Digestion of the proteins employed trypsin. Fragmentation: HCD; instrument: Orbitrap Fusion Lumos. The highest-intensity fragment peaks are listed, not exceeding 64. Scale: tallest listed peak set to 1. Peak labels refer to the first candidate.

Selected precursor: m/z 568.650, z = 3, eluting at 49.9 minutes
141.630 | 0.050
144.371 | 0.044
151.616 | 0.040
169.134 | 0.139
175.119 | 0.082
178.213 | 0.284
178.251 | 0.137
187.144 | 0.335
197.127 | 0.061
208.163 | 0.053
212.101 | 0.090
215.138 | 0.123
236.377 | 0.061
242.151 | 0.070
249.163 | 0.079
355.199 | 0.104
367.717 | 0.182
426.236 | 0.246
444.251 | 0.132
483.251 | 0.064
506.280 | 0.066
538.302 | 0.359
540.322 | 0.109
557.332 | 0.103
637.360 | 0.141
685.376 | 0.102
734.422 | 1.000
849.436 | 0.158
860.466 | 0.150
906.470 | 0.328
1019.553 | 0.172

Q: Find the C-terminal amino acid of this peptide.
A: Arginine, i.e. R.

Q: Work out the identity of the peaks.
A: 175.119 -> y_1 +R, 538.302 -> y_4 +SIY, 637.360 -> y_5 +V, 734.422 -> y_6 +P, 367.717 -> y_6++, 849.436 -> y_7 +D, 906.470 -> y_8 +G, 1019.553 -> y_9 +I, 215.138 -> b_2 +TL, 444.251 -> b_5 +ASA, 557.332 -> b_6 +I, 685.376 -> b_7 +Q, 197.127 -> b_2-H2O, 355.199 -> b_4-H2O, 426.236 -> b_5-H2O, 187.144 -> a_2, 242.151 -> int IQ

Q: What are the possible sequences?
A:
* TLASAIQIGDPVSIYR - 0.99

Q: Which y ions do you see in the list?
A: y1, y4, y5, y6, y7, y8 and y9.

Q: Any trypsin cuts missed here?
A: Zero missed sites.